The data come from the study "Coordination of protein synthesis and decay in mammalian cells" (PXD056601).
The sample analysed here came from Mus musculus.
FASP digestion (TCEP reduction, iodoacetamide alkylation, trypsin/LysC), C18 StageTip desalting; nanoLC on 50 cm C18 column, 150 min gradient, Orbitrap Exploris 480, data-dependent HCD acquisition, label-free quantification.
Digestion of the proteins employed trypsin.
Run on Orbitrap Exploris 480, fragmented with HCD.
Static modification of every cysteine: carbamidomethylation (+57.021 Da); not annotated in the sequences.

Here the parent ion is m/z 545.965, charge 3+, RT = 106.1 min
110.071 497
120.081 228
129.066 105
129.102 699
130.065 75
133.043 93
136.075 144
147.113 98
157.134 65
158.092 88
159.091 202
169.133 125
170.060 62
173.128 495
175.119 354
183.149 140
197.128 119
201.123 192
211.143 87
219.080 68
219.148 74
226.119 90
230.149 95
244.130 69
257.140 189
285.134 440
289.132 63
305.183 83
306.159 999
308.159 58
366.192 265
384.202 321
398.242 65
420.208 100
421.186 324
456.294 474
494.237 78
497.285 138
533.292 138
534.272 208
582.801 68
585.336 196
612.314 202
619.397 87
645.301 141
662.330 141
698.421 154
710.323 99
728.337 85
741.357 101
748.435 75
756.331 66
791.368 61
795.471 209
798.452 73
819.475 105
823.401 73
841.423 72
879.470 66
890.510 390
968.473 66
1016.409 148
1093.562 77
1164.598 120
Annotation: 175.119 -> y1 | 456.294 -> y4 | 585.336 -> y5 | 698.421 -> y6 | 795.471 -> y7 | 398.242 -> y7^2+ | 494.237 -> b4 | 728.337 -> b6 | 841.423 -> b7 | 158.092 -> y1-NH3 | 710.323 -> b6-H2O | 201.123 -> a2 | 110.071 -> imm H | 120.081 -> imm F
Possible peptides:
#1 LDHQFSLPLEPALR | 99%
Modified residues: none
Monoisotopic mass: 1634.8780 Da
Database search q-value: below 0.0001
Protein match: Histone deacetylase 4 (Hdac4, Q6NZM9)
Residues: 53-66
Taxon: Mus musculus
Neutral mass: 1634.873 Da
Looks chimeric with: HFVLDECDKMLEQLDMR (4+), giving 285.134 -> b2 | 306.159 -> y2 | 384.202 -> b3 | 421.186 -> y3 | 497.285 -> b4 | 534.272 -> y4 | 612.314 -> b5 | 662.330 -> y5 | 741.357 -> b6 | 791.368 -> y6 | 1016.409 -> b8